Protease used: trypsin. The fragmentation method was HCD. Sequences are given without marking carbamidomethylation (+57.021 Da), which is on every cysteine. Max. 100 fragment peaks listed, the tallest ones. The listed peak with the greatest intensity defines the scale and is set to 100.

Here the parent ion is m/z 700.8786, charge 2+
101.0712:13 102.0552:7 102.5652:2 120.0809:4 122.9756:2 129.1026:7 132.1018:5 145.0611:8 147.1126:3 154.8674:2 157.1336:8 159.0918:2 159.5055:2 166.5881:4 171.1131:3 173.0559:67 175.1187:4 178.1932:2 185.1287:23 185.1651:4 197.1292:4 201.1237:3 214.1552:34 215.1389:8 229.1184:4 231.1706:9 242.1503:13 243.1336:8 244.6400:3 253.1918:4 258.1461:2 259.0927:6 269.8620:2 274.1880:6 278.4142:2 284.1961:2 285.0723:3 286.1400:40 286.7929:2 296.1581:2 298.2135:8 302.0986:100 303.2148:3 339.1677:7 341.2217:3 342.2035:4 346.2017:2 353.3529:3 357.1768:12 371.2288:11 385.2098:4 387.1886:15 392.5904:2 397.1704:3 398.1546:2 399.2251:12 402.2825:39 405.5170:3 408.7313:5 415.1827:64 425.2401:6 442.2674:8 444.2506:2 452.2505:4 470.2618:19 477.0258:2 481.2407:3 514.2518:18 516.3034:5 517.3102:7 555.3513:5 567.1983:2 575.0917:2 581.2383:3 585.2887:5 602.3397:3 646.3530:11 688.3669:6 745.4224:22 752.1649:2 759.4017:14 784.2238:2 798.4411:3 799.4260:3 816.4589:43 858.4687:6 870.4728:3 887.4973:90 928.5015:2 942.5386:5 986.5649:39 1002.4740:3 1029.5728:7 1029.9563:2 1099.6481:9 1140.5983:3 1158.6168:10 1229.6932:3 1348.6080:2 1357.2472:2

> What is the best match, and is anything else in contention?
(carb)-EELVAAVEDVRK - very high

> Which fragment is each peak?
b2	302.10
y8	887.50
b1	173.06
b3	415.18
y7	816.46
y3	402.28
y9	986.56
y6	745.42
b4	514.25
a3	387.19
internal VAA	242.15
y5	646.35
y10	1099.65
internal EL-CO	215.14
a1	145.06
internal EL	243.13
imm(E)	102.06
y4	517.31
y1-H2O	129.10
y7(2+)	408.73
b5	585.29
internal ELV	342.20
internal VE	229.12
internal VA	171.11
y1	147.11
y8-NH3	870.47
y2	303.21
internal VAAV	341.22
y7-NH3	799.43
internal VE-CO	201.12
y7-H2O	798.44
b3-H2O	397.17
internal LVA	284.20
y8(2+)	444.25